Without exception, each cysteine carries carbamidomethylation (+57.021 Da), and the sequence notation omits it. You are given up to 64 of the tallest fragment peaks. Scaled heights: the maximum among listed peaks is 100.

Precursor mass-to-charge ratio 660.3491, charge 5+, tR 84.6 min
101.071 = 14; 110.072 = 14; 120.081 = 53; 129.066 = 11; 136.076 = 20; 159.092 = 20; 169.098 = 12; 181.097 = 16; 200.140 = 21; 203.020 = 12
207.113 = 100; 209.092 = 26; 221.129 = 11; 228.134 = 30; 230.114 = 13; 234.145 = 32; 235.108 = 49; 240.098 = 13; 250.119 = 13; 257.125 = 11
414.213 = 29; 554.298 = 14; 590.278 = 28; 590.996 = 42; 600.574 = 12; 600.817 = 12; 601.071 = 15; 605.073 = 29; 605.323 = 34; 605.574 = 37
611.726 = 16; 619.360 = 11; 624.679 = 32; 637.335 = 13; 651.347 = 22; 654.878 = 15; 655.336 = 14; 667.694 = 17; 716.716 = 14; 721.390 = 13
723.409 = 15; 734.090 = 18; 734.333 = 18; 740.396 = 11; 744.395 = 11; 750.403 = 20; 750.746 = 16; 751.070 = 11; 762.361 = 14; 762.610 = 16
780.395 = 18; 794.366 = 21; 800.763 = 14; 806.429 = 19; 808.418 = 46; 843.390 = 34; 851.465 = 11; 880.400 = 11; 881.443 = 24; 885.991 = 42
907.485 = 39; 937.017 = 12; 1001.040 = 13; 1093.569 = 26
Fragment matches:
immonium H	110.072
immonium F	120.081
immonium Y	136.076
b2-H2O	209.092
internal AGT	230.114
internal PPPYV	554.298
y17+++	590.996
y12++	619.360
y18+++	624.679
internal PPPPYV	651.347
y13++	654.878
y19+++	667.694
y20+++	716.716
y14++	723.409
y21+++	750.403
b7	780.395
y23+++	806.429
b8	881.443
y17++	885.991
y19++	1001.040
Sequences that fit:
1) EPPPPYVTPATFETPEVHAGTGVVGNKPRPR (90%)
PTMs: none
Chemical formula: C149H229N41O44
Calculated monoisotopic mass: 3296.6942 Da
Precursor mass error: +4.5 ppm
Share of listed intensity explained: 32%
From protein: Splicing factor ESS-2 homolog (ESS2, Q96DF8)
Position in protein: 97-127
Measured neutral mass: 3296.709 Da
Order not shown by the fragments: E1-V7, P9-A10, P15-V17, G20-R31

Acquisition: The sample derives from Homo sapiens. Recorded for this sample: strain: U2OS; material: cells; method: Q Exactive HF. Protease for the digest: trypsin. Fragmentation was done with HCD.